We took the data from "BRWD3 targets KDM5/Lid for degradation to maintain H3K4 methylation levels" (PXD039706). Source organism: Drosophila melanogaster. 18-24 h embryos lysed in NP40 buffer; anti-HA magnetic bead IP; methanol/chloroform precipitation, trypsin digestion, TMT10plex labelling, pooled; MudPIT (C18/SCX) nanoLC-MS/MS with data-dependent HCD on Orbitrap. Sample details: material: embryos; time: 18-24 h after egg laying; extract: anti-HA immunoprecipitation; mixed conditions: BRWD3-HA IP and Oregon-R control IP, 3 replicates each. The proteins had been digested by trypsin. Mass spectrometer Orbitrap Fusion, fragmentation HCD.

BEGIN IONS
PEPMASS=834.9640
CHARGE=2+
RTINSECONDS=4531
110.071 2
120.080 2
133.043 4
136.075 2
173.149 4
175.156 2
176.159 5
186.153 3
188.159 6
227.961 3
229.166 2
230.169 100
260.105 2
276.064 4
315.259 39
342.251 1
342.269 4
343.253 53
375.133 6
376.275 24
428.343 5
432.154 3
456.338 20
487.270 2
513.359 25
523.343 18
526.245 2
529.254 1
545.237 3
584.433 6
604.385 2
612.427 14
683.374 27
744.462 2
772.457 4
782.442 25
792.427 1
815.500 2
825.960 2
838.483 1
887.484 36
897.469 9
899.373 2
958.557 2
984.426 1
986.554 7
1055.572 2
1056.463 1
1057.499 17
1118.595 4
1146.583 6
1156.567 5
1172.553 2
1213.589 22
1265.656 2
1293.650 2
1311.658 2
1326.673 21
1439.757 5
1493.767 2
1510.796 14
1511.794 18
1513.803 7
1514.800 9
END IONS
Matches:
#1 (tmt)-IIGVC(cam)DVC(cam)FK(tmt) - 99%
Chemical formula: C69[13C]8H127N15[15N]2O19S2 | Theoretical neutral mass: 1667.9145 Da | Error: -0.6 ppm | Explained intensity: 82% | Cleavages seen: 9 of 9 | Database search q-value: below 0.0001 | Source protein: Eukaryotic translation initiation factor 3 subunit M (eIF3m, Q7JVI3) | Location: 46-55 | Neutral mass: 1667.913 Da | Order not fixed by the main ion series: none
Fragment annotation:
  120.080 immonium F
  133.043 immonium C(cam)
  230.169 whole tag
  260.105 VC(cam) internal
  276.064 C(cam)D internal
  315.259 a1+
  343.253 b1+
  375.133 VC(cam)D internal
  376.275 y1+
  428.343 a2+
  432.154 GVC(cam)D internal
  456.338 b2+
  513.359 b3+
  523.343 y2+
  529.254 y6++
  584.433 a4+
  612.427 b4+
  683.374 y3+
  744.462 a5+
  772.457 b5+
  782.442 y4+
  825.960 precursor-H2O++
  887.484 b6+
  897.469 y5+
  958.557 a7+
  986.554 b7+
  1057.499 y6+
  1118.595 a8+
  1146.583 b8+
  1156.567 y7+
  1213.589 y8+
  1265.656 a9+
  1293.650 b9+
  1326.673 y9+